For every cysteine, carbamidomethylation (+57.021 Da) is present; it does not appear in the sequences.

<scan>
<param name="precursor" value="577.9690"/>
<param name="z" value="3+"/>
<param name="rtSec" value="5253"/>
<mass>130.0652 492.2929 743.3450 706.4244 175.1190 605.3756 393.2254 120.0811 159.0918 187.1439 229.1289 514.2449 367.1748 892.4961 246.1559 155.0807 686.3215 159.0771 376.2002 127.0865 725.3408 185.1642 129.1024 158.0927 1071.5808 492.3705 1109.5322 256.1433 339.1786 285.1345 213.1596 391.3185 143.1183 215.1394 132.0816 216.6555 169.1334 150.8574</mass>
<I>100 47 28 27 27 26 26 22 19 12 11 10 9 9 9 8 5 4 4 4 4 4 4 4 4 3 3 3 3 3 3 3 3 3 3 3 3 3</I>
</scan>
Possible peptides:
1) TGAHFTAGPWTLVFAR [near certain, 99%]
PTMs: none
Elemental formula: C82H118N22O20
Monoisotopic mass: 1730.8893 Da
Explained intensity: 72%
Precursor neutral mass: 1730.885 Da
Marked peaks: 120.0811: imm F; 127.0865: int. GP-CO; 155.0807: int. GP; 158.0927: y1-NH3; 159.0771: b2; 159.0918: imm W; 175.1190: y1; 185.1642: int. LV-CO; 187.1439: int. TL-CO; 213.1596: int. LV; 215.1394: int. TL; 229.1289: y2-NH3; 246.1559: y2; 285.1345: int. HF; 339.1786: a4; 367.1748: b4; 376.2002: y3-NH3; 393.2254: y3; 492.2929: y4; 514.2449: b5; 605.3756: y5; 686.3215: b7; 706.4244: y6; 725.3408: b8-H2O; 743.3450: b8; 892.4961: y7; 1109.5322: b11-H2O

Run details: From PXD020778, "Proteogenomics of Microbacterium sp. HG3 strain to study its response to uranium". The sample comes from Microbacterium sp. Sample details: strain: HG3. The protease here was trypsin. Instrument of acquisition: Q Exactive HF.